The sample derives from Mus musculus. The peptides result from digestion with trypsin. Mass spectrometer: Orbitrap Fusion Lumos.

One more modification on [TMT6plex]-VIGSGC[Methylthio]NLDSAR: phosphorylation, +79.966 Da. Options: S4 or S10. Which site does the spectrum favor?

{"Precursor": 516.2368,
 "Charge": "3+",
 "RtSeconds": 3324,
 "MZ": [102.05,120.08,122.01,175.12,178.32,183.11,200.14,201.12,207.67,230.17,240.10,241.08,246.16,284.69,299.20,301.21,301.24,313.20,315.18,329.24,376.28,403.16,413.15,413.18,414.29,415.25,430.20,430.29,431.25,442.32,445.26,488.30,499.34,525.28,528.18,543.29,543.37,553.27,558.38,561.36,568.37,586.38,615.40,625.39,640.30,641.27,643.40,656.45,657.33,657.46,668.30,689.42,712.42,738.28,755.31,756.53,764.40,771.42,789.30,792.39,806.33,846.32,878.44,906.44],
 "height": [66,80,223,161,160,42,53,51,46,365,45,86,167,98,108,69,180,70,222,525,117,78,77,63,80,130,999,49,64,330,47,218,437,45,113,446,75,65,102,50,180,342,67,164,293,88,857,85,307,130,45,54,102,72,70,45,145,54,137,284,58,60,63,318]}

site: S10 | peptide: [TMT6plex]-VIGSGC[Methylthio]NLDS[Phospho]AR. ion(s): b4 at 586.38, b5 at 643.40 and b7 at 906.44 | fits: S10 | does not fit: S4.

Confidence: confident, 99%
Assigned peaks:
- 430.20: y4-98
- 643.40: b5
- 329.24: b1
- 543.29: y5-98
- 499.34: b3
- 230.17: cleaved tag
- 586.38: b4
- 442.32: b2
- 906.44: b7
- 657.33: y6-98
- 792.39: b6
- 315.18: y3-98
- 568.37: b4-18
- 301.24: a1
- 246.16: y2
- 625.39: b5-18
- 175.12: y1
- 764.40: a6
- 528.18: y4
- 558.38: a4
- 641.27: y5
- 413.15: y3
- 738.28: y6-17
- 755.31: y6
- 615.40: a5
- 878.44: a7
- 806.33: y7-98